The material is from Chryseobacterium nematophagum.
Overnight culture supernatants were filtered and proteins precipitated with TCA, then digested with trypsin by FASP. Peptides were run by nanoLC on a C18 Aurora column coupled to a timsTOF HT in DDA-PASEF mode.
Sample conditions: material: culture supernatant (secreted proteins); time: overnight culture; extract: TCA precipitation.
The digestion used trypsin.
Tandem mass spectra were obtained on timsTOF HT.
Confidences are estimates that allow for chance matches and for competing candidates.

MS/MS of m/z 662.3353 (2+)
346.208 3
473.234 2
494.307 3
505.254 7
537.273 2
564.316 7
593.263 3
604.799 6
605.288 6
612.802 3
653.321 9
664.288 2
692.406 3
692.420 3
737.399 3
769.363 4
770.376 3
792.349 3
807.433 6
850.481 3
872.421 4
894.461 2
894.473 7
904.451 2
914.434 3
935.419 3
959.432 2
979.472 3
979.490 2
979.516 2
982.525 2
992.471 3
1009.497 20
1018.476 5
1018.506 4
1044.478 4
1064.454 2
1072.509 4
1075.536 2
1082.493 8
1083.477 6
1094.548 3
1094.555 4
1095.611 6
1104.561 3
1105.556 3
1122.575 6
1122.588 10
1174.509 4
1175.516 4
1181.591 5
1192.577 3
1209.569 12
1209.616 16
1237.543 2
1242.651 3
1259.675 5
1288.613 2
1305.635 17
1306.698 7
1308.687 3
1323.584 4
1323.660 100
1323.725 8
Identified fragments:
m/z 346.21: y3
m/z 505.25: y9^2+
m/z 564.32: y5
m/z 653.32: parent-H2O^2+
m/z 692.41: y6
m/z 807.43: y7
m/z 894.47: y8
m/z 992.47: y9-NH3
m/z 1009.50: y9
m/z 1104.56: y10-H2O
m/z 1105.56: y10-NH3
m/z 1122.58: y10
m/z 1192.58: y11-NH3
m/z 1209.62: y11
m/z 1323.66: parent
Potential peptides:
1. NSIDSDKFAQAK | confident, 99%
PTMs: none; Formula: C56H90N16O21; Theoretical neutral mass: 1322.6466 Da; Precursor error: +7.1 ppm; Measured neutral mass: 1322.656 Da; Specificity: one end was not made by the enzyme; Residues whose order the peaks leave open: F8-A9, Q10-K12